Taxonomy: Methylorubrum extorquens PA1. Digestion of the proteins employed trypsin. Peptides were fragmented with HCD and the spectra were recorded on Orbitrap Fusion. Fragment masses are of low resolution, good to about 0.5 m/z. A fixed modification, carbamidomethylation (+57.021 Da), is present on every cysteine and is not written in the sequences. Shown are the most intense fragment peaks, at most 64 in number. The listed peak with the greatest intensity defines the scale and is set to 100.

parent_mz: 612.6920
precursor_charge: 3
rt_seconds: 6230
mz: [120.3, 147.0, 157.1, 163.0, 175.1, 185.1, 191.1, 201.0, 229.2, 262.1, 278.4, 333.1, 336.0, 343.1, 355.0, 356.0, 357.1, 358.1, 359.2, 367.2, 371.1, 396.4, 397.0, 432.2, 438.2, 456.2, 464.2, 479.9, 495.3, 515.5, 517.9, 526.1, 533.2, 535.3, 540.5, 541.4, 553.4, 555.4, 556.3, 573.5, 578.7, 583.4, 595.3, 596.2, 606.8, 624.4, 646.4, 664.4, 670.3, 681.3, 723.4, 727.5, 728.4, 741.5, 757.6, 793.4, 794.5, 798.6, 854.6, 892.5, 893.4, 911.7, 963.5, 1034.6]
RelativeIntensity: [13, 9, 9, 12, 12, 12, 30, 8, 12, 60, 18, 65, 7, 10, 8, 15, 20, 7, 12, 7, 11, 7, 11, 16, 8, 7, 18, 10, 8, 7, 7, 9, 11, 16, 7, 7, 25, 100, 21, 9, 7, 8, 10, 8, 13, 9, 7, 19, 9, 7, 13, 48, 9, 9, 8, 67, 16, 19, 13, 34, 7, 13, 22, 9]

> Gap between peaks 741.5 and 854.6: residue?
The gap equals 113.1 and corresponds to leucine or isoleucine (L/I), which has a residue mass of 113.1.

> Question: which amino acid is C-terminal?
Arginine, i.e. R.

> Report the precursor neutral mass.
(m/z − 1.00728) × 3 = 1835.054 Da.

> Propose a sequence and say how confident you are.
LGLSVAEALALAGDPVIAR
Probability correct: 99%

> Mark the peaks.
175.1 y1
359.2 y3
555.4 y5
278.4 y5 2+
727.5 y7
798.6 y8
911.7 y9
456.2 y9 2+
541.4 b6
741.5 b8
854.6 b9
229.2 y2-NH3
723.4 b8-H2O
670.3 b7 or y6
606.8 precursor-H2O 3+
556.3 y5 13C
728.4 y7 13C

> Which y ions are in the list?
y1, y3, y5, y7, y8 and y9.

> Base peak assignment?
The ion observed at m/z 555.4 is y5. It represents the last 5 residues (PVIAR), charge 1+.

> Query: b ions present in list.
b6, b8 and b9.